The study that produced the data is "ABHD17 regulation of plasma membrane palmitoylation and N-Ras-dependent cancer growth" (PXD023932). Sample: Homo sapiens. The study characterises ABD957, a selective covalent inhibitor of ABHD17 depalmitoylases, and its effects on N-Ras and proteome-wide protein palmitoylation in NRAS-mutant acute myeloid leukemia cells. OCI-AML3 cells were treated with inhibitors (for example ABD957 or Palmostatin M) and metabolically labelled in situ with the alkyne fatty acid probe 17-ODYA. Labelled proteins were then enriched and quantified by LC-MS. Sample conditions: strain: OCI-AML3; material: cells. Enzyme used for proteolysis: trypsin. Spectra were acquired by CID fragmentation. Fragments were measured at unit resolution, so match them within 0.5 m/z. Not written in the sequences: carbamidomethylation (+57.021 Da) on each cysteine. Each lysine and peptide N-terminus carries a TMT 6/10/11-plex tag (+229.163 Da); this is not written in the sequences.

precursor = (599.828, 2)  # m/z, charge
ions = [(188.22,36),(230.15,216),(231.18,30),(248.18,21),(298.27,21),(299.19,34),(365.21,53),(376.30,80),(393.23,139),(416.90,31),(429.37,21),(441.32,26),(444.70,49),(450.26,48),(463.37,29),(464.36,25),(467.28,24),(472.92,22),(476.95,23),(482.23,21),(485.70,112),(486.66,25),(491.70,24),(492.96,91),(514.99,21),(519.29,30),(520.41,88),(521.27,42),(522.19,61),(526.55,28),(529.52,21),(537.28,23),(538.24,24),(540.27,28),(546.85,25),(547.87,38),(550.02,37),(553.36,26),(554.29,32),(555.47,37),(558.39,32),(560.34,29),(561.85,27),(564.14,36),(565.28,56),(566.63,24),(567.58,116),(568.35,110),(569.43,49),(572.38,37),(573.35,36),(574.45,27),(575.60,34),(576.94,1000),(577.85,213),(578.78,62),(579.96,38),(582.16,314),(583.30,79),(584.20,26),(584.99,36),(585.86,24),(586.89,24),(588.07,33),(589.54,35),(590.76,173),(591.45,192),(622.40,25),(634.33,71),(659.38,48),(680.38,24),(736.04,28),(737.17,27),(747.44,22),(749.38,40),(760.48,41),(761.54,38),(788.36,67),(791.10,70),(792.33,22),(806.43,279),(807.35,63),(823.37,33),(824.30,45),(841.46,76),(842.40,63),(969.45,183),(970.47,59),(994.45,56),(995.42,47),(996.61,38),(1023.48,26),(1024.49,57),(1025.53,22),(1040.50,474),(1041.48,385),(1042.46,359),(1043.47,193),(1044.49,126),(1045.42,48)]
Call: YGS[+27.9949]GGGSK
Conf.: strong, 90%
Modifications: formylation on S3; Formula: C46[13C]8H85N11[15N]2O17; Theoretical neutral mass: 1197.6395 Da; Bonds covered: 7 of 7; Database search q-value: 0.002; Precursor neutral mass: 1197.641 Da; Residues the ladder does not order: none
Annotated peaks: 376.30: y1; 463.37: y2; 520.41: y3; 634.33: y5; 749.38: y6; 806.43: y7; 393.23: b1; 450.26: b2; 565.28: b3; 622.40: b4; 823.37: b7; 560.34: y4-NH3; 788.36: y7-H2O; 365.21: a1; 537.28: a3; 590.76: prec-H2O²⁺; 521.27: y3 isotope; 807.35: y7 isotope